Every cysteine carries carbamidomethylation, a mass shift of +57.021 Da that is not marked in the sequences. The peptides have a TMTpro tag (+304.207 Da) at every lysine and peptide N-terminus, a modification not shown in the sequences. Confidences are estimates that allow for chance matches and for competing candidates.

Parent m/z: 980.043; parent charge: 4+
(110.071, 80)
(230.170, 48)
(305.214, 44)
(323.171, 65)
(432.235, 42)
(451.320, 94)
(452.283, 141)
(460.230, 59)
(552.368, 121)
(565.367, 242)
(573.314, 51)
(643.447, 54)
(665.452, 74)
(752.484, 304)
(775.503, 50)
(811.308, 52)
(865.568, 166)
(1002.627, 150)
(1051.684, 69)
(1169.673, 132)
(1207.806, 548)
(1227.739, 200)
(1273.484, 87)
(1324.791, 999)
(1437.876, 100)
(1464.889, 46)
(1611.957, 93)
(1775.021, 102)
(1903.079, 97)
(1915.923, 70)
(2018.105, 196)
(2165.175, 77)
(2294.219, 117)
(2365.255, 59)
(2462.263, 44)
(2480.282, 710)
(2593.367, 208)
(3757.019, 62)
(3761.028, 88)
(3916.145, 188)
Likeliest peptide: FIPLKPCFYQDFEADIPPQHLSLTK (prob. 99%)
Modified residues: only the fixed ones | Chemical formula: C166[13C]21H285N35[15N]6O47S | Species: Rattus norvegicus | Neutral mass: 3916.143 Da | Order not shown by the fragments: P3-L4, P6-C7, P18-Q19
Labelled peaks: 1324.791 [y9]; 2480.282 [b15]; 1207.806 [b5]; 752.484 [y4]; 565.367 [b2]; 2593.367 [b16]; 1227.739 [y8]; 2018.105 [b11]; 865.568 [y5]; 1002.627 [y6]; 452.283 [b1]; 552.368 [y2]; 2294.219 [b13]; 1775.021 [b9]; 1437.876 [y10]; 1903.079 [b10]; 451.320 [y1]; 1611.957 [b8]; 110.071 [immonium H]; 2165.175 [b12]; 665.452 [y3]; 323.171 [internal PPQ]; 2365.255 [b14]; 460.230 [internal PPQH]; 643.447 [internal PLK]; 811.308 [internal PCFYQD]; 573.314 [internal PPQHL]; 775.503 [b4]; 1464.889 [b7]; 305.214 [whole tag]; 2462.263 [b15-H2O]

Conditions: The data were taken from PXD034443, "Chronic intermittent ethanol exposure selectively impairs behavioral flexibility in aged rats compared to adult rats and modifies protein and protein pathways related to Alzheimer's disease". Organism of origin: Rattus norvegicus. Sample details: material: hippocampus; time: young adult (8 weeks old at start); tmt mix: ethanol gavage and water gavage rats; fraction: 19. The proteins underwent trypsin digestion. Mass spectrometer: Q Exactive HF.